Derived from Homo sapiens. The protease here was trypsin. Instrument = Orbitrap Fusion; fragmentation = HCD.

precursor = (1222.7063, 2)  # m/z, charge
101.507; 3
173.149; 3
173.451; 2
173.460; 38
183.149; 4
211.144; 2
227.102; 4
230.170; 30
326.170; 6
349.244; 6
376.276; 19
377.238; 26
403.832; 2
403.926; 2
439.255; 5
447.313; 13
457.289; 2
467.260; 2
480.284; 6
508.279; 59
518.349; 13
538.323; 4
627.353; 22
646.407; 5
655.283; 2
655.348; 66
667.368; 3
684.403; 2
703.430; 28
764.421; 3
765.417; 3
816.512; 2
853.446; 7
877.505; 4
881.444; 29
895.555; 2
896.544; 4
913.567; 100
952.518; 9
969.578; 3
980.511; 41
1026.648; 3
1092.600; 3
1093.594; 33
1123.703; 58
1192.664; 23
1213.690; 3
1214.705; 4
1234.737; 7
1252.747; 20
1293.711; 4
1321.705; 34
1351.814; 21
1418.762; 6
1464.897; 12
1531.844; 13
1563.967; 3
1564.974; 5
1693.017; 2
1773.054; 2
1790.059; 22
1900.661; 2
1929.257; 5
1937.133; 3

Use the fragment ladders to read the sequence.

The neutral mass of the precursor (m/z 1222.7063, 2+) is 2443.398 Da.

Stepping through the y ions from the C-terminus, beginning from water plus a proton (19.018):
y1 376.276: +357.258 = K(+229.16)
y2 447.313: +71.037 = A
y3 518.349: +71.036 = A
y4 646.407: +128.058 = Q
y5 703.430: +57.023 = G
y6 816.512: +113.082 = L/I
y7 913.567: +97.055 = P
y8 1026.648: +113.081 = L/I
y9 1123.703: +97.055 = P
y10 1252.747: +129.044 = E
y11 1351.814: +99.067 = V
y12 1464.897: +113.083 = L/I
y13 1563.967: +99.070 = V
y14 1693.017: +129.050 = E
y15 1790.059: +97.042 = P
y16 1937.133: +147.074 = F
Subtract the last y ion from the whole peptide (MH+): 507.27 = perhaps D + Y, or F + M, after taking off the terminal +229.16 (order unknown)

Start at 1.007 (a proton) and follow the b series from the N-terminus:
b1 377.238: +376.231 = F with the terminal +229.16
b2 508.279: +131.041 = M
b3 655.348: +147.069 = F
b5 881.444: +226.096 = perhaps E + P (order unknown)
b6 980.511: +99.067 = V
b7 1093.594: +113.083 = L/I
b8 1192.664: +99.070 = V
b9 1321.705: +129.041 = E
b10 1418.762: +97.057 = P
b11 1531.844: +113.082 = L/I

We match the spectrum to [+229.1629]-FMFPEVIVEPIPIGQAAK[+229.1629], calculated mass 2443.395 Da. These steps cannot tell L from I.

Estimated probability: 0.99
Peak annotations: PI-CO internal = 183.149, PI internal = 211.144, PE internal = 227.102, tag ion = 230.170, PEV internal = 326.170, a1 = 349.244, y1 = 376.276, b1 = 377.238, PEVI internal = 439.255, y2 = 447.313, PIGQA internal = 467.260, a2 = 480.284, b2 = 508.279, y3 = 518.349, PEVIV internal = 538.323, a3 = 627.353, y4 = 646.407, b3 = 655.348, PEVIVE internal = 667.368, y5 = 703.430, y6 = 816.512, a5 = 853.446, b5 = 881.444, y7-NH3 = 896.544, y7 = 913.567, a6 = 952.518, b6 = 980.511, y8 = 1026.648, b7 = 1093.594, y9 = 1123.703, b8 = 1192.664, p-H2O++ = 1213.690, y10-H2O = 1234.737, y10 = 1252.747, a9 = 1293.711, b9 = 1321.705, y11 = 1351.814, b10 = 1418.762, y12 = 1464.897, b11 = 1531.844, y13 = 1563.967, y13 iso1 = 1564.974, y14 = 1693.017, y15 = 1790.059, y16 = 1937.133